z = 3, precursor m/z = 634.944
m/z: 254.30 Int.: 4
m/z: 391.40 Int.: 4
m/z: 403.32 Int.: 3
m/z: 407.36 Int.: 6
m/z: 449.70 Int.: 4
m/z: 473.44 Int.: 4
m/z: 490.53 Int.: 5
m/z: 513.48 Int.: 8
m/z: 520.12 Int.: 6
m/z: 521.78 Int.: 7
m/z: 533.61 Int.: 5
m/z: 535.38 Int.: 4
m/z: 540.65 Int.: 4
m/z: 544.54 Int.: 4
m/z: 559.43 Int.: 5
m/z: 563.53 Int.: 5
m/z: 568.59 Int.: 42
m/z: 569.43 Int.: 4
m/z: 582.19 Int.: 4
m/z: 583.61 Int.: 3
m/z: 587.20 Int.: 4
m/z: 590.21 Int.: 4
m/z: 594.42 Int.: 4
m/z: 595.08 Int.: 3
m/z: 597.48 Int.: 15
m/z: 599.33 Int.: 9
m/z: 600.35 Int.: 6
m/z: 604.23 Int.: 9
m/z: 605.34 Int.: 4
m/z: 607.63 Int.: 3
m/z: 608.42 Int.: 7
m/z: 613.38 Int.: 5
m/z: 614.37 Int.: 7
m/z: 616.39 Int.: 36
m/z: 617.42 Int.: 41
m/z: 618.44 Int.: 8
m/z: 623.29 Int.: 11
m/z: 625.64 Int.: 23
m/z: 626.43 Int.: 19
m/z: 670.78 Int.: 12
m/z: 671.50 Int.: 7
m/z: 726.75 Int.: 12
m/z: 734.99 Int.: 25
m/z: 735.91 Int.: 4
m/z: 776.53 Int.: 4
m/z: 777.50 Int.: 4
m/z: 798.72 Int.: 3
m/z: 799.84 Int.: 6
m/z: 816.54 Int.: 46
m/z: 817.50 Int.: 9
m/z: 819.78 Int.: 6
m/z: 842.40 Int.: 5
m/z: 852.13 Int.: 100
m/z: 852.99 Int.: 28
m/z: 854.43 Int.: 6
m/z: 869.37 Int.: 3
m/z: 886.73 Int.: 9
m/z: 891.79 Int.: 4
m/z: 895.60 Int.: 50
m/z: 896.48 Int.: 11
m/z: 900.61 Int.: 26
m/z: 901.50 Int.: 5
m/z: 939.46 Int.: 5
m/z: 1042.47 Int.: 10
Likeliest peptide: LSAYQM(+15.99)YDQSEHESAK [good]
Modifications: oxidation on M6
Formula: C80H119N21O31S
Matched intensity: 39%
Bond coverage: 6 of 15
Measured neutral mass: 1901.810 Da
Interpreted peaks:
m/z 568.59: y14^3+
m/z 597.48: y10^2+ or y15^3+
m/z 670.78: y11^2+
m/z 734.99: y12^2+
m/z 799.84: b13^2+
m/z 816.54: y13^2+
m/z 852.13: y14^2+
m/z 895.60: y15^2+

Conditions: The study's record names Bathymodiolus thermophilus and Bathymodiolus azoricus. Experimental condition: material: gill tissue. Proteins were proteolysed with trypsin. Expect fragment mass errors of up to 0.5 m/z.